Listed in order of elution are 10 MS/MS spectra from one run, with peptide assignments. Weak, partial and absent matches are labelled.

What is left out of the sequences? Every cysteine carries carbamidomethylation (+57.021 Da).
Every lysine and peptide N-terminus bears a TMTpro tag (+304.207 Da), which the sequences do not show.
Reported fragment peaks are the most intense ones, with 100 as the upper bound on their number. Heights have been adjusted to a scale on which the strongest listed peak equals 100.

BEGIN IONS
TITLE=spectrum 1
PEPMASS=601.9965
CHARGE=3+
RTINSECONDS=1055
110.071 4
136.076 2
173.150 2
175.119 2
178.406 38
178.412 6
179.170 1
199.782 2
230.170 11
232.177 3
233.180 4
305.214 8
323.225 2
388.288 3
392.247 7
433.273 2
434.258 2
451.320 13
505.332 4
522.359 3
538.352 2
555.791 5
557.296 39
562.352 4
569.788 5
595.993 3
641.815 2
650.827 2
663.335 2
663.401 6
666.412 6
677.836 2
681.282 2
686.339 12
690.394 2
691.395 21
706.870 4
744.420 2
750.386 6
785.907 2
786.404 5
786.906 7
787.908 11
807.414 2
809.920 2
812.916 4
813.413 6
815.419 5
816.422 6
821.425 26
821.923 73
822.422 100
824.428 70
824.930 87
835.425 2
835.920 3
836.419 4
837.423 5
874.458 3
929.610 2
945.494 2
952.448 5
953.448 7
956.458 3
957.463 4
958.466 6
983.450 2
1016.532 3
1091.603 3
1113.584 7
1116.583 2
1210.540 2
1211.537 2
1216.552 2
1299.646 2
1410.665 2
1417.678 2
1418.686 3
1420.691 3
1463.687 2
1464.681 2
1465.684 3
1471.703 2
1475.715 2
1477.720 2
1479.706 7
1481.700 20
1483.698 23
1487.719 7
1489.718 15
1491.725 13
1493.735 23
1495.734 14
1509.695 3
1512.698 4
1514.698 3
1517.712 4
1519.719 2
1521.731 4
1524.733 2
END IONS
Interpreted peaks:
451.320	y1
522.359	y2
666.412	y4
874.458	y6
945.494	y7
1016.532	y8
1113.584	y9
557.296	y9++
1299.646	y11
706.870	y12++
392.247	b1
505.332	b2
562.352	b3
691.395	b4
641.815	y11-NH3++
663.401	a4
595.993	precursor-H2O+++
305.214	tag ion
Candidate sequences: {"SLGEPAAGEGSAK, carrying a sodium ion in place of a proton (+21.982 Da) at an undetermined site": "40%"}
Neutral mass: 1802.968 Da

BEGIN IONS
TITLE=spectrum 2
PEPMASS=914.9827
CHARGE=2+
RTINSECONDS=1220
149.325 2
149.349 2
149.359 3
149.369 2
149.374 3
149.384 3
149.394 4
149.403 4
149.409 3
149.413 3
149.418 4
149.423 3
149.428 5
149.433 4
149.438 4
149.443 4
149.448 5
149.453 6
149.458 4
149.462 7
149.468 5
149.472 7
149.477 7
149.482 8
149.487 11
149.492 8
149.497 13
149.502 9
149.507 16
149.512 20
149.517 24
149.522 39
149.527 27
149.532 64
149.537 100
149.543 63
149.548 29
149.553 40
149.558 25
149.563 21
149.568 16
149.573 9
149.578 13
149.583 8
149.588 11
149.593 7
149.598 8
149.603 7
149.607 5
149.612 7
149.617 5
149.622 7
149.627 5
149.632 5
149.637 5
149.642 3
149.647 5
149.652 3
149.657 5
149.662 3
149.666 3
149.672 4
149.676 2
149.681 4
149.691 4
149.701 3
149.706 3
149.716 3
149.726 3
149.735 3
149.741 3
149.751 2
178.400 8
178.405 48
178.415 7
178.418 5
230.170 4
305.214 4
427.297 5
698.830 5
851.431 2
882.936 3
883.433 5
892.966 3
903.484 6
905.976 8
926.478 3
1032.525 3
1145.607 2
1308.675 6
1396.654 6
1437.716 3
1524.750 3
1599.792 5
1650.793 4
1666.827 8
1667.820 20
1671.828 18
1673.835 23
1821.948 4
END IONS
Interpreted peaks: nothing assigned
Candidate sequences: unidentified
Neutral mass: 1827.951 Da

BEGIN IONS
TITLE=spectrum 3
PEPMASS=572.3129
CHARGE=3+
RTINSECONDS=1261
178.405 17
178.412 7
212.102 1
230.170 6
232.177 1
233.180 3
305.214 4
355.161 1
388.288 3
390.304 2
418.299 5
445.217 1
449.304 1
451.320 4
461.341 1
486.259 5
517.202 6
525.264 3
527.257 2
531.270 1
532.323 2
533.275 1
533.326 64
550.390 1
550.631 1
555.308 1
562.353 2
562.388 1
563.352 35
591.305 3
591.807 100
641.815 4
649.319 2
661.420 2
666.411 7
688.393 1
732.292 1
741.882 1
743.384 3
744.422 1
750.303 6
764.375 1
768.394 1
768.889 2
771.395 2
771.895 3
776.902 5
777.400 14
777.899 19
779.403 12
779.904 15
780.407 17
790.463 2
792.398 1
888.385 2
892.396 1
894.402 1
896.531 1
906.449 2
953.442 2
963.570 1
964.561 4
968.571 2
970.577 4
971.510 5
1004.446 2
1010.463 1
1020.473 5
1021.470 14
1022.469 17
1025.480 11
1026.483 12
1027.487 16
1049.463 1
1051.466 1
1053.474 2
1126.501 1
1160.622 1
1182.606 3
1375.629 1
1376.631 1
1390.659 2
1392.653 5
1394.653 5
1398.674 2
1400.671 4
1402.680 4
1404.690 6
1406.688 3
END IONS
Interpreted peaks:
451.320	y1
666.411	y3
971.510	y6
486.259	y6++
1182.606	y8
591.807	y8++
649.319	y9++
418.299	b1
533.326	b2
744.422	b4
562.353	y2-NH3
390.304	a1
517.202	internal PNPAD[Cation:Na]
305.214	tag ion
Candidate sequences: {"IDPNPADSQK, carrying a sodium ion in place of a proton (+21.982 Da) at an undetermined site": "90%"}
Neutral mass: 1713.917 Da

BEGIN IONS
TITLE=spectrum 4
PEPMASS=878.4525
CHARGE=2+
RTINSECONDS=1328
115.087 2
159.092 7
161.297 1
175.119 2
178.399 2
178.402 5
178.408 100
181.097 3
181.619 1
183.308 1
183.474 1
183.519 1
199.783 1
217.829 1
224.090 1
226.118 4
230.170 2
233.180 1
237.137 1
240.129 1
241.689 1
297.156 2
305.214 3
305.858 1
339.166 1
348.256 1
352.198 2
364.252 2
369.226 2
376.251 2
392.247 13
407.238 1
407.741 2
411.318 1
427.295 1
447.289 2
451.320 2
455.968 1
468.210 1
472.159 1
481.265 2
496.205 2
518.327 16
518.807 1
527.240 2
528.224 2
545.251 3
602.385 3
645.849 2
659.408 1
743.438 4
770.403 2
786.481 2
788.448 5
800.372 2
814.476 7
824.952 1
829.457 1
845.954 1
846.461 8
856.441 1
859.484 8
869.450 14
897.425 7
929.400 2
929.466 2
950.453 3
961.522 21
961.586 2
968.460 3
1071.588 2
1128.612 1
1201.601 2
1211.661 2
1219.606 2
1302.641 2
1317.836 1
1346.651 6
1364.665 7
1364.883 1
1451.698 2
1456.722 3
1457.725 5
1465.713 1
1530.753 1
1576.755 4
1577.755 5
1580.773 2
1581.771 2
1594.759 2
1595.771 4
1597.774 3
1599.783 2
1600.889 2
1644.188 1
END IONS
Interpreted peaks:
175.119	y1
545.251	y4
800.372	y7
897.425	y8
968.460	y9
1364.665	y13
392.247	b1
602.385	b3
659.408	b4
788.448	b5
859.484	b6
1211.661	b10
527.240	y4-H2O
528.224	y4-NH3
950.453	y9-H2O
1346.651	y13-H2O
364.252	a1
869.450	precursor-H2O++
305.214	tag ion
Candidate sequences: {"SPLGEAPPGTP[Oxidation]PCR": "35%", "SPLGEAPPGTPP[Oxidation]CR": "35%"}
The doubt is over which residue is modified.
Neutral mass: 1754.890 Da

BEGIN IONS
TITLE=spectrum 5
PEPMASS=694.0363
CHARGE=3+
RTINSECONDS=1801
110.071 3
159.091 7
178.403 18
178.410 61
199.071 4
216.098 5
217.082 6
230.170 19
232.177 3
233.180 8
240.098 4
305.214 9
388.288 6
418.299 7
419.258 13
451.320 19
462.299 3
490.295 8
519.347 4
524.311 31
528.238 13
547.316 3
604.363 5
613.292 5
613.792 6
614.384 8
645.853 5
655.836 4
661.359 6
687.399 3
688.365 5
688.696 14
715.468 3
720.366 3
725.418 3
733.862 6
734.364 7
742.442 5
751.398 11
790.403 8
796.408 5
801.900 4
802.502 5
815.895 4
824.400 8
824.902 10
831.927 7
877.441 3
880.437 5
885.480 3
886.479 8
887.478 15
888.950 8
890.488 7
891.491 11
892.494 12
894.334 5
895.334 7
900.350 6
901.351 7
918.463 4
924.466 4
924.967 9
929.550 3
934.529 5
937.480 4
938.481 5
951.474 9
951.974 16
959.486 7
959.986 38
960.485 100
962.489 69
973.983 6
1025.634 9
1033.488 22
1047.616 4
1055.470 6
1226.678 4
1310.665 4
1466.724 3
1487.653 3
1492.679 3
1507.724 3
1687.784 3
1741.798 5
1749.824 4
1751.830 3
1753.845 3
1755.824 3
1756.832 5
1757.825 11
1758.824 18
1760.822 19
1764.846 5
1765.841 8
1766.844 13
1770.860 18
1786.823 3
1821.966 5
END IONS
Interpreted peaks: nothing assigned
Candidate sequences: not identified
Neutral mass: 2079.087 Da

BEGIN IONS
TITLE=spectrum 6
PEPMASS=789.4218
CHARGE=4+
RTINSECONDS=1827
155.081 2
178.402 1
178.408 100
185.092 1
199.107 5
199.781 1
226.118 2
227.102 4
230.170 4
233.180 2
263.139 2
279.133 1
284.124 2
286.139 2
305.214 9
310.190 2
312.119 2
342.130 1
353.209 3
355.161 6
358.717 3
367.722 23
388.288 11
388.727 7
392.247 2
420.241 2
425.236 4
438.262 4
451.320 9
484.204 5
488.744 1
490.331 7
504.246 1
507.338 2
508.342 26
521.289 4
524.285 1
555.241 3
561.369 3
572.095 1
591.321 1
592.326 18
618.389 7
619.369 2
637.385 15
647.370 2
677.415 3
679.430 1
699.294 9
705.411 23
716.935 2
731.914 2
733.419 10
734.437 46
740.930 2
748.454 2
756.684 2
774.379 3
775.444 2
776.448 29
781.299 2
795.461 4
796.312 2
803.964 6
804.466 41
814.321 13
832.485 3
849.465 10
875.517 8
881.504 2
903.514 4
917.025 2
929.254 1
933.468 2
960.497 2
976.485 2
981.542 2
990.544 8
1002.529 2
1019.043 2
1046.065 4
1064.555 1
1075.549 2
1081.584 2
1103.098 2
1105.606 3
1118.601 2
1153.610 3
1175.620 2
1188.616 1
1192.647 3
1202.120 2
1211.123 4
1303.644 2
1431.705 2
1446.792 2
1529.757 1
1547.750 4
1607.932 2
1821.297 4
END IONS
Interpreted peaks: nothing assigned
Candidate sequences: no peptide assigned
Neutral mass: 3153.658 Da

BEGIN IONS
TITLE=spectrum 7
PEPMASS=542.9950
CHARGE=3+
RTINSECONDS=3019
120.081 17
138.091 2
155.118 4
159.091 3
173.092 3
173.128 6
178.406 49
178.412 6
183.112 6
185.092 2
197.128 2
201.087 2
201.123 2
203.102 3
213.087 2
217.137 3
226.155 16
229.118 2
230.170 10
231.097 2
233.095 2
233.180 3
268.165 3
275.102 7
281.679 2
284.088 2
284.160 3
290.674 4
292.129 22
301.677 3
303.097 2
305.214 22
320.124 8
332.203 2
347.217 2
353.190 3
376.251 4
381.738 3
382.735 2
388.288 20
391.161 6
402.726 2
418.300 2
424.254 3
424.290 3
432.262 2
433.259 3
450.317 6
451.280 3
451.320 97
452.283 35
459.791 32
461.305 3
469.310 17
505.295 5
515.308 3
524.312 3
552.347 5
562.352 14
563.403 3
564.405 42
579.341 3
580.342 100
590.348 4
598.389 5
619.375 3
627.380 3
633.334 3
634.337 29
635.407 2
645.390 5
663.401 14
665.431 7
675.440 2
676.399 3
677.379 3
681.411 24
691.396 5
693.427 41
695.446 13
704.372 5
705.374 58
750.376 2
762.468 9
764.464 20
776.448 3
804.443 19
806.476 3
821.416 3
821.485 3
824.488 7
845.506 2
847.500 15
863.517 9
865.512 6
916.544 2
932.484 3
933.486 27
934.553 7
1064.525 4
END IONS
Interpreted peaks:
451.320	y1
562.352	y2
281.679	y2++
663.401	y3
332.203	y3++
762.468	y4
381.738	y4++
863.517	y5
432.262	y5++
934.553	y6
452.283	b1
580.342	b2
693.427	b3
764.464	b4
865.512	b5
645.390	y3-H2O
845.506	y5-H2O
916.544	y6-H2O
579.341	y8-H2O++
676.399	b3-NH3
847.500	b5-H2O
424.290	a1
552.347	a2
665.431	a3
173.092	internal AT
173.128	internal TV-CO
183.112	internal TV-H2O
185.092	internal TE[Dehydrated]-CO
201.123	internal TV
213.087	internal TE[Dehydrated]
120.081	imm. F
305.214	tag ion
Candidate sequences: {"FQIATVTE[Dehydrated]K": "75%", "FQIATVT[Dehydrated]EK": "10%"}
The doubt is over which residue is modified.
Neutral mass: 1625.963 Da

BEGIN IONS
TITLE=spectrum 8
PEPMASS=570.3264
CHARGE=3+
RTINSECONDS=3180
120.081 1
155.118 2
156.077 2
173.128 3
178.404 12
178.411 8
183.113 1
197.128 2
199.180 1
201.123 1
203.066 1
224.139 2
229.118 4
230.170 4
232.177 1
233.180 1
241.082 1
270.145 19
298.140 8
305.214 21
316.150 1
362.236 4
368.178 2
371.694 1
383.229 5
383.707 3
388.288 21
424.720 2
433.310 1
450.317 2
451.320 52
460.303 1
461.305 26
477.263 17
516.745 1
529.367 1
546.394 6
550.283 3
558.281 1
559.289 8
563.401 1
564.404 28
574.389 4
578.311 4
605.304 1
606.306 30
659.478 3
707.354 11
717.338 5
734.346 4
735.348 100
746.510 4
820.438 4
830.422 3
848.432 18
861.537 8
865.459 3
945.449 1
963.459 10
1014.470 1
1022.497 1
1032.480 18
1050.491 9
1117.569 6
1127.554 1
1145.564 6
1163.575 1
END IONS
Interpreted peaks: nothing assigned
Candidate sequences: unknown
Neutral mass: 1707.957 Da

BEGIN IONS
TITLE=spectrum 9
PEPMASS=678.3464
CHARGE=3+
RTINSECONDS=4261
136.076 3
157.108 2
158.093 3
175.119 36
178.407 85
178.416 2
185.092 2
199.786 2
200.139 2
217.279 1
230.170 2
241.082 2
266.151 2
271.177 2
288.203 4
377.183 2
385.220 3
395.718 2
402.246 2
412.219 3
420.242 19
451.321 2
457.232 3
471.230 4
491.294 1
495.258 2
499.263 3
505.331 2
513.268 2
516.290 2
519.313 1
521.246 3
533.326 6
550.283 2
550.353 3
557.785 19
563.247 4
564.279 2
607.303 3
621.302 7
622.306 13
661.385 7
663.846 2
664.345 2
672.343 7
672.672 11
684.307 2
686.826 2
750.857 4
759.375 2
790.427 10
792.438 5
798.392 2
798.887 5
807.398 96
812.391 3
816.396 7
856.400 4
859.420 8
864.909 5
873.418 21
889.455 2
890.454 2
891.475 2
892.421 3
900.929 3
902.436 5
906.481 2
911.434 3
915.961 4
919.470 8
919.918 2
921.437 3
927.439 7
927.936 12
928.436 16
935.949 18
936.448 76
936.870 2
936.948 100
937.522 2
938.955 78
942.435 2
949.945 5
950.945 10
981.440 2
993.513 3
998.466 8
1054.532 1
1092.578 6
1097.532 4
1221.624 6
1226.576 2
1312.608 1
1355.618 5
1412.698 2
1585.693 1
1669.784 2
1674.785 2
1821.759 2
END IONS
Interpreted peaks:
175.119	y1
288.203	y2
402.246	y3
516.290	y4
792.438	y6
906.481	y7
993.513	y8
1092.578	y9
622.306	y10++
686.826	y11++
750.857	y12++
807.398	y13++
420.242	b1
533.326	b2
661.385	b3
790.427	b4
157.108	y1-H2O
158.093	y1-NH3
271.177	y2-NH3
385.220	y3-NH3
499.263	y4-NH3
889.455	y7-NH3
1226.576	y10-NH3
1355.618	y11-NH3
798.392	y13-H2O++
798.887	y13-NH3++
505.331	a2
672.343	precursor-H2O+++
672.672	precursor-NH3+++
136.076	imm. Y
890.454	y7-NH3 iso1
Candidate sequences: {"DLQEEVSNLYNNIR, carrying a sodium ion in place of a proton (+21.982 Da) at an undetermined site": "90%"}
Neutral mass: 2032.017 Da

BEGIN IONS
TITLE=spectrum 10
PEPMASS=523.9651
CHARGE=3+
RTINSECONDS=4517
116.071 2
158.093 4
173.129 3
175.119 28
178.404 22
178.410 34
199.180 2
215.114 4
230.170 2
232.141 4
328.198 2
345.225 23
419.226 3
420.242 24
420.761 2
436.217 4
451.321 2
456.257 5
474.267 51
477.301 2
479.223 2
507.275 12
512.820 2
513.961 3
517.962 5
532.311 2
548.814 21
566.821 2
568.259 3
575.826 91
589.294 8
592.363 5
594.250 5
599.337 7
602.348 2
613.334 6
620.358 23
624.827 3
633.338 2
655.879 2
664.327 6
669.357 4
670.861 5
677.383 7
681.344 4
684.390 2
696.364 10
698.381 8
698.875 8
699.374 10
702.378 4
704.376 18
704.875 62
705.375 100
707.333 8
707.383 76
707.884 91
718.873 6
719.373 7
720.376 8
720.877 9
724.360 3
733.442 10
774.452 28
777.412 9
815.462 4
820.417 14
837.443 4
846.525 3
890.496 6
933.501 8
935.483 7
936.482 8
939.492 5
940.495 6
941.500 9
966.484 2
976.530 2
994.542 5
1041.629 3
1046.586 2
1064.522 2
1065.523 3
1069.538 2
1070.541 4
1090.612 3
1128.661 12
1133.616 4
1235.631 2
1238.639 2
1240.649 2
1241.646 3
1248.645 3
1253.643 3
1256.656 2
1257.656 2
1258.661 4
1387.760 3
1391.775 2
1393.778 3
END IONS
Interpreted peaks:
175.119	y1
232.141	y2
345.225	y3
474.267	y4
724.360	y6
837.443	y7
419.226	y7++
532.311	y9++
575.826	y10++
420.242	b1
507.275	b2
620.358	b3
733.442	b4
846.525	b5
158.093	y1-NH3
215.114	y2-NH3
328.198	y3-NH3
456.257	y4-H2O
594.250	y5-NH3
707.333	y6-NH3
820.417	y7-NH3
933.501	y8-NH3
1046.586	y9-NH3
1133.616	y10-NH3
566.821	y10-H2O++
602.348	b3-H2O
592.363	a3
517.962	precursor-H2O+++
Candidate sequences: {"DSLIIIDELGR plus a sodium ion in place of a proton (+21.982 Da), site not determined": "90%"}
Neutral mass: 1568.873 Da

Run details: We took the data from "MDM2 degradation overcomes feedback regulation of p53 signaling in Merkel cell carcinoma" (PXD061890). The analysed material came from Homo sapiens. For digestion, trypsin was used. Instrument used: Orbitrap Fusion Lumos. Fragmentation used: HCD.